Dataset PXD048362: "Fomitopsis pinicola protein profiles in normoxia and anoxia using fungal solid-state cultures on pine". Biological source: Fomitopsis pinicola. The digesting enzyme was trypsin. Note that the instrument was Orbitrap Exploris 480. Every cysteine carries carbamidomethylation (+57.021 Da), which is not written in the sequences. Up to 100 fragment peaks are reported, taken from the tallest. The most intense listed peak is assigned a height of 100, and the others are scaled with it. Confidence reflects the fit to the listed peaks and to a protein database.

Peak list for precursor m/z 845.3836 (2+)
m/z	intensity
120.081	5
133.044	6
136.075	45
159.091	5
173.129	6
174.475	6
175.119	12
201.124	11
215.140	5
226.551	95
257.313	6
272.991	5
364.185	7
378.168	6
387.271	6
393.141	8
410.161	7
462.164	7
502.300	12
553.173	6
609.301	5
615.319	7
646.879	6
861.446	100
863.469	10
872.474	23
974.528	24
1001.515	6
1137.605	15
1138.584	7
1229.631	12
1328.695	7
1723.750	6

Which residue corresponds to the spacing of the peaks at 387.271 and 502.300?
They sit 115.029 apart, and that matches aspartate (D) (residue mass 115.027).

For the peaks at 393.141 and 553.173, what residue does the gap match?
A residue mass of 160.031, that of cysteine (C) with carbamidomethylation, matches the observed gap of 160.032.

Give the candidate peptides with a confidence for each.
{"YDNCYIPFDDVIR": "99%"}

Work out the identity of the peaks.
861.446,y7
136.075,Y immonium
974.528,y8
1137.605,y9
502.300,y4
175.119,y1
393.141,b3
553.173,b4
387.271,y3
133.044,C(cam) immonium
120.081,F immonium

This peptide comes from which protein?
Alpha-galactosidase (DAEQUDRAFT_732666, A0A165LHP6, Daedalea quercina), residues 151 to 163; the same sequence is also encoded elsewhere (other genes: 1).

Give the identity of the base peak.
The ion observed at m/z 861.446 is y7. It represents the last 7 residues (PFDDVIR), charge 1+.

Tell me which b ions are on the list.
b3 and b4.